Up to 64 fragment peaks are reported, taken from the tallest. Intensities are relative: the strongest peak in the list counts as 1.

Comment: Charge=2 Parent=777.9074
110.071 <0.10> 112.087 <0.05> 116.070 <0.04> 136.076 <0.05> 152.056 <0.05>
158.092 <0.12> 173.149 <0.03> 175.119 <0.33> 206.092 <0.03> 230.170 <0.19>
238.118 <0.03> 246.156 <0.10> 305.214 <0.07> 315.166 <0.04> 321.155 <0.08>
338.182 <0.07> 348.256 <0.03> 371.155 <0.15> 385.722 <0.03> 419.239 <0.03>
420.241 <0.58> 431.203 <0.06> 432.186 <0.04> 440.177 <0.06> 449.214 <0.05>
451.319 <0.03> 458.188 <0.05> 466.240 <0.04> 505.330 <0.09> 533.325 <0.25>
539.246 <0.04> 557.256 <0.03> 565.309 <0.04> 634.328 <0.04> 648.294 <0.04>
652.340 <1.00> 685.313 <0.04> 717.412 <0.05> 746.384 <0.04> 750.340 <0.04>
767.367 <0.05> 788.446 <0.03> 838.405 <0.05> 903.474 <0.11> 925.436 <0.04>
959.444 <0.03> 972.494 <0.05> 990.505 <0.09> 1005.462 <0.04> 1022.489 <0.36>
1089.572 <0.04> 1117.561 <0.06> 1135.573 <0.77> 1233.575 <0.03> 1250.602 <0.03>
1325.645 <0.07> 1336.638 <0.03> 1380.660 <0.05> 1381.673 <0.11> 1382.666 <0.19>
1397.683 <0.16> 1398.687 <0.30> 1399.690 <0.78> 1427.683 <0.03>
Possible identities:
  [TMTpro]-DLPSADSVQYR: 0.99
Formula: C61[13C]7H108N16[15N]2O23
Precursor error: -0.5 ppm
Explained intensity: 63%
Cleavages seen: 10 of 10
From protein: Nuclear pore complex protein Nup205 (NUP205, Q92621)
Species: Homo sapiens
Residues whose order the peaks leave open: none
Fragment matches:
ion	m/z
R-NH3 immonium	112.087
Y immonium	136.076
y1-NH3	158.092
y1	175.119
intact tag	305.214
internal-SVQ	315.166
y2-NH3	321.155
y2	338.182
internal-PSAD	371.155
b1	420.241
y3-NH3	449.214
internal-PSADS	458.188
y3	466.240
a2	505.330
b2	533.325
internal-PSADSV	557.256
y4	565.309
y5-H2O	634.328
y5	652.340
b4	717.412
y6-NH3	750.340
y6	767.367
b5	788.446
y7	838.405
b6	903.474
y8	925.436
b7-H2O	972.494
b7	990.505
y9-NH3	1005.462
y9	1022.489
b8	1089.572
y10-H2O	1117.561
y10	1135.573

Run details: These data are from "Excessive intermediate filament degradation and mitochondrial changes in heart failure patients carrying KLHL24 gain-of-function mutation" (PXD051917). Source organism: Homo sapiens. The proteins were cleaved with trypsin. Acquisition: HCD on Orbitrap Exploris 480.